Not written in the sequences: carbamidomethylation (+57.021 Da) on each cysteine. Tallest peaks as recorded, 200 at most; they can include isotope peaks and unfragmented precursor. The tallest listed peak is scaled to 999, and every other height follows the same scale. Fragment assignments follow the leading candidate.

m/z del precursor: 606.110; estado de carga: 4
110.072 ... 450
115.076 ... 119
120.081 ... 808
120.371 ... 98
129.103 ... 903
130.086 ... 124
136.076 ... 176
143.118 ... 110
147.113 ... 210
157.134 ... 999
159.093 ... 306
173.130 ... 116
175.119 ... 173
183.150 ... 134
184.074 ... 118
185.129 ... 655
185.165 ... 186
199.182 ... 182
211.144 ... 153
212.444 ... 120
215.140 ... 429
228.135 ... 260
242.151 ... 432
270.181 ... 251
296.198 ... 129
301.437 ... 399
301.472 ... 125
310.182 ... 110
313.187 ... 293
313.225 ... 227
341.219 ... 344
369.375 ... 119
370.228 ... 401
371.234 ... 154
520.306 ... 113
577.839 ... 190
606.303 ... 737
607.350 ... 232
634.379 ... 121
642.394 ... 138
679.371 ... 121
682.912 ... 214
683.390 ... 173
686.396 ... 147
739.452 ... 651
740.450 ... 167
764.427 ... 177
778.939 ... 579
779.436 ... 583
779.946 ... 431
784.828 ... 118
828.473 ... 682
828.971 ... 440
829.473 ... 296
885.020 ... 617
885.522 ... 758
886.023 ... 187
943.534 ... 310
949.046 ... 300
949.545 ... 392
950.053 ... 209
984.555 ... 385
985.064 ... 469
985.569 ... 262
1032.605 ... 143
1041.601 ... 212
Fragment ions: 120.081 -> imm. F; 129.103 -> y1-H2O; 130.086 -> y1-NH3; 147.113 -> y1; 157.134 -> a2; 159.093 -> imm. W; 183.150 -> internal PL-CO; 185.129 -> b2; 211.144 -> internal PL; 242.151 -> b3; 270.181 -> internal LGV; 313.187 -> y5-NH3(2+); 313.225 -> a4; 341.219 -> b4; 370.228 -> y6(2+); 520.306 -> y9-NH3(2+); 642.394 -> y5; 739.452 -> y6; 740.450 -> y6 M+1; 778.939 -> y13(2+); 779.436 -> y13(2+) M+1; 828.473 -> y14(2+); 828.971 -> y14(2+) M+1; 829.473 -> y14(2+) M+2; 885.020 -> y15(2+); 885.522 -> y15(2+) M+1; 886.023 -> y15(2+) M+2; 943.534 -> y8; 949.046 -> y16(2+); 949.545 -> y16(2+) M+1; 950.053 -> y16(2+) M+2; 984.555 -> y17(2+); 985.064 -> y17(2+) M+1; 985.569 -> y17(2+) M+2
Candidates, best first:
- ALGVLAQLVWSRALGFPLERPK	0.99
Mods: none; Monoisotopic mass: 2420.4056 Da; Intensity explained: 68%; From protein: Citrate synthase, mitochondrial (cs, Q7ZVY5); Organism: Danio rerio; Measured neutral mass: 2420.411 Da; Order not shown by the fragments: A1-L2, W10-L14, G15-F16, L18-P21

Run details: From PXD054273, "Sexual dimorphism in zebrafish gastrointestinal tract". The sample under study is from Danio rerio. Conditions of this sample: material: gastrointestinal tract. Protease: trypsin. Spectra from Q Exactive HF, fragmentation method HCD.